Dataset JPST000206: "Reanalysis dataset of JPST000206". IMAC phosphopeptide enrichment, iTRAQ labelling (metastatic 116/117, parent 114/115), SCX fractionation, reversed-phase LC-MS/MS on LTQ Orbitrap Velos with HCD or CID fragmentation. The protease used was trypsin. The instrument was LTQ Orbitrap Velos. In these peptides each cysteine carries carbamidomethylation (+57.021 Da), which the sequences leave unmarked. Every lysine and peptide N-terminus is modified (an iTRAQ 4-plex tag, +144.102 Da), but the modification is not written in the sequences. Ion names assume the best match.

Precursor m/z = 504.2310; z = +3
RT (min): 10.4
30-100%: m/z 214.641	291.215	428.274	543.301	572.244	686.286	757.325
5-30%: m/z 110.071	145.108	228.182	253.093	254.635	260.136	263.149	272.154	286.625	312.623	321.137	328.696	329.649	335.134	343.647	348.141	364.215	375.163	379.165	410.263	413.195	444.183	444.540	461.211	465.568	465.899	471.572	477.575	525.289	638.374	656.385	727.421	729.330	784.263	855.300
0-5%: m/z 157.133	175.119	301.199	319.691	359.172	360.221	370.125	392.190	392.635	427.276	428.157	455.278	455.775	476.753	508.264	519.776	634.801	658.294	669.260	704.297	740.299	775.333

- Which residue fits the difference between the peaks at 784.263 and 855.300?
  The match is alanine (A): gap 71.037, residue mass 71.037.

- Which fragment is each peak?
  110.071 = immonium H; 145.108 = tag ion; 214.641 = y2^2; 253.093 = int. DH; 260.136 = b1; 263.149 = y3-H2O^2; 272.154 = y3^2; 291.215 = y1; 319.691 = y4-H2O^2; 328.696 = y4^2; 364.215 = y5^2; 375.163 = b2; 410.263 = y2-H2O; 428.274 = y2; 444.183 = b3-H3PO4; 471.572 = precursor-H3PO4^3; 476.753 = y7-NH3^2; 519.776 = y8-H3PO4^2; 525.289 = y3-H2O; 543.301 = y3; 572.244 = b4-H3PO4; 638.374 = y4-H2O; 656.385 = y4; 686.286 = b5-H3PO4; 727.421 = y5; 757.325 = b6-H3PO4; 784.263 = b5; 855.300 = b6

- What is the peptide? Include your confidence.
  1. DDS[Phospho]QNAIDHK	very high

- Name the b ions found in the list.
  b1, b2, b5 and b6.

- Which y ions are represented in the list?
  y1, y2, y3, y4 and y5.

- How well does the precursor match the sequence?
  With a calculated m/z of 504.2308, the error comes to +0.5 ppm.

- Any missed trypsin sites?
  None.